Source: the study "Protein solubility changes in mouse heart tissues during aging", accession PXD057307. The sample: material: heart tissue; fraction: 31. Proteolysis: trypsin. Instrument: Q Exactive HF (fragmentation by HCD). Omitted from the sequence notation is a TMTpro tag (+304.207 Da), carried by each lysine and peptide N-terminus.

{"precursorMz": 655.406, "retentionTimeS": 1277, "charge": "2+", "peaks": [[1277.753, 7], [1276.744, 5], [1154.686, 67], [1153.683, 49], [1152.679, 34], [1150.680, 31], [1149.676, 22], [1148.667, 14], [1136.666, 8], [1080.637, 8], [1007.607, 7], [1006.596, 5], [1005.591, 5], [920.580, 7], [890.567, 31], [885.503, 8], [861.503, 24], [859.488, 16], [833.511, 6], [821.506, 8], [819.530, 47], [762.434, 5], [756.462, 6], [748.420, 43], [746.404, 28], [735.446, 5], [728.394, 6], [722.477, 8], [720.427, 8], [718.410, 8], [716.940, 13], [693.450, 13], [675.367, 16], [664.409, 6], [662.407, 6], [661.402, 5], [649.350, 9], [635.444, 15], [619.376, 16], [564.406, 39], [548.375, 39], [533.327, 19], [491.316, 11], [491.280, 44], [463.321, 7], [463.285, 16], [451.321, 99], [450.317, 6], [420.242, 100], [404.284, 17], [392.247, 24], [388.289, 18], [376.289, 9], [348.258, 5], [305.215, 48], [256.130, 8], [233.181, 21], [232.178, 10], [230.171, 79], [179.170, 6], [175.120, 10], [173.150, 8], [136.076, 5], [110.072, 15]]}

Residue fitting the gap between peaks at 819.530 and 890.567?
gap=71.037; residue=alanine (A); residue mass=71.037

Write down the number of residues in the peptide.
Number of residues: 7.

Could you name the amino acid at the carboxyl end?
That is lysine (K).

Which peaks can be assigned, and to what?
y1 +K 451.321, y2 +L 564.406, y3 +A 635.444, y4 +S 722.477, y5 +P 819.530, y6 +A 890.567, b1 +D 420.242, b2 +A 491.280, b4 +PS 675.367, b5 +A 746.404, b6 +L 859.488, b5-H2O 728.394, a1 392.247, a2 463.285, a5 718.410, int. APS 256.130, intact tag 305.215

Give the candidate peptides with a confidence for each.
DAPSALK - 99%

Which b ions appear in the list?
b1, b2, b4, b5 and b6.

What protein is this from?
FAST kinase domain-containing protein 2, mitochondrial (Fastkd2, Q922E6), residues 306 to 312; the same sequence is also encoded elsewhere (other genes: 1).

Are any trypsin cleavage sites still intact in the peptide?
It has none.